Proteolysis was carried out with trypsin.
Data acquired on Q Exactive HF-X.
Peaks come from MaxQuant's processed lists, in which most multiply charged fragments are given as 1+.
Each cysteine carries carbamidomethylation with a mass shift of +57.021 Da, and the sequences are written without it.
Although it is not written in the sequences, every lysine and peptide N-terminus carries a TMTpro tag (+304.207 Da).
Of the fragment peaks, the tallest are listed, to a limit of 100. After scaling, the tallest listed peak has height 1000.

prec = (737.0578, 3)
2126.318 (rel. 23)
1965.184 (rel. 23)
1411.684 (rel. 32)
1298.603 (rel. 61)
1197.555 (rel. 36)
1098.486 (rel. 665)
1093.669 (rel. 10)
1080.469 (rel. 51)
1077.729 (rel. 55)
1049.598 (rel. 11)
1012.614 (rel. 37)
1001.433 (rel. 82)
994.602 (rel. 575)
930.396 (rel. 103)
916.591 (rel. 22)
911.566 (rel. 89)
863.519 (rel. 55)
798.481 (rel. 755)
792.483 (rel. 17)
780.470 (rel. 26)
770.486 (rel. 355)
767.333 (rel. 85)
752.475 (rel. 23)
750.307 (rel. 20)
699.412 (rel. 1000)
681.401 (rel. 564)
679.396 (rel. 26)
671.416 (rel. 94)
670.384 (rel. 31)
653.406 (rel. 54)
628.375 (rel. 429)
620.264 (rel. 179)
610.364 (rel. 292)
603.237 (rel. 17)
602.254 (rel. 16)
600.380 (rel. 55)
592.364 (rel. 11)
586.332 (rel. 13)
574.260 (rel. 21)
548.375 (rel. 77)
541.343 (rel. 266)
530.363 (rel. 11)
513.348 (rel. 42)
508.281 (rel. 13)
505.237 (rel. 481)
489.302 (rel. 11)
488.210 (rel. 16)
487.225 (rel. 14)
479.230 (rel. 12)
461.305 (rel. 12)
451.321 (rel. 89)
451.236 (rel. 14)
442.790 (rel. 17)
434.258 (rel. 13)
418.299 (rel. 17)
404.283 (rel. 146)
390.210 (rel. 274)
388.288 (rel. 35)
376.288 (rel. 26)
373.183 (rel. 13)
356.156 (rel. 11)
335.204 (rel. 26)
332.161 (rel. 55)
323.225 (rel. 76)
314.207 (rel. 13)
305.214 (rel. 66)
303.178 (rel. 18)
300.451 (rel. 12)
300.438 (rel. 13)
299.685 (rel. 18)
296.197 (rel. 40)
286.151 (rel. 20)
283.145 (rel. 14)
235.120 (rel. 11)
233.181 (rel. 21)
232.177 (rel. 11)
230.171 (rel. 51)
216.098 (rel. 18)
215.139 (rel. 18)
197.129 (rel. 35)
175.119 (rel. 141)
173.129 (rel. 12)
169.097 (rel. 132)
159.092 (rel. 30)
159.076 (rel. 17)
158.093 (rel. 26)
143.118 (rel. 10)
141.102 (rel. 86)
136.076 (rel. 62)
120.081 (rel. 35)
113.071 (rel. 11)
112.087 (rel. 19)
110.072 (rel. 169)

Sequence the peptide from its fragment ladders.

The precursor ion at m/z 737.0578 carries charge 3+, so its neutral mass is 2208.152 Da.

Starting from water plus a proton (19.018), the y series reads from the C-terminus:
y1 175.119: +156.101 = R
y2 303.178: +128.059 = Q
y3 390.210: +87.032 = S
y4 505.237: +115.027 = D
y5 620.264: +115.027 = a gap consistent with D
y6 767.333: +147.069 = F
y7 930.396: +163.063 = Y
y8 1001.433: +71.037 = A
y9 1098.486: +97.053 = P
y10 1197.555: +99.069 = V
y11 1298.603: +101.048 = T
y12 1411.684: +113.081 = L/I
Delta mass, final y ion to intact peptide (MH+): 797.47 = a gap (residues unknown)

b series, N-terminal residue first, counted from a proton (1.007):
b1 404.283: +403.276 = V with the terminal +304.21
b2 541.343: +137.060 = H
b3 628.375: +87.032 = S
b4 699.412: +71.037 = A
b5 798.481: +99.069 = V
b6 911.566: +113.085 = L/I
b7 1012.614: +101.048 = T

That gives VHSAVLTVPAYF[gap 115.027]DSQR; these steps do not settle the rest. Each L may be isoleucine.

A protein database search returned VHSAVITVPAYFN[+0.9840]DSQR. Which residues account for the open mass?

115.027: N[+0.9840], 115.027 by calculation
Its calculated mass is 2208.150 Da, and the precursor gives 2208.152.

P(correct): 0.99
Fragment matches: 110.07 H immonium, 112.09 R-NH3 immonium, 120.08 F immonium, 136.08 Y immonium, 141.10 internal PA-CO, 158.09 y1-NH3, 159.08 internal SA, 169.10 internal PA, 175.12 y1, 197.13 internal VP, 215.14 internal IT, 216.10 internal SQ, 286.15 y2-NH3, 296.20 internal VIT-H2O, 303.18 y2, 305.21 cleaved tag, 314.21 internal VIT, 332.16 internal PAY, 373.18 y3-NH3, 376.29 a1, 390.21 y3, 404.28 b1, 479.23 internal PAYF, 487.23 y4-H2O, 488.21 y4-NH3, 505.24 y4, 513.35 a2, 541.34 b2, 600.38 a3, 602.25 y5-H2O, 603.24 y5-NH3, 610.36 b3-H2O, 620.26 y5, 628.38 b3, 671.42 a4, 681.40 b4-H2O, 699.41 b4, 750.31 y6-NH3, 767.33 y6, 770.49 a5, 780.47 b5-H2O, 798.48 b5, 911.57 b6, 930.40 y7, 994.60 b7-H2O, 1001.43 y8, 1012.61 b7, 1080.47 y9-H2O, 1093.67 b8-H2O, 1098.49 y9, 1197.56 y10, 1298.60 y11, 1411.68 y12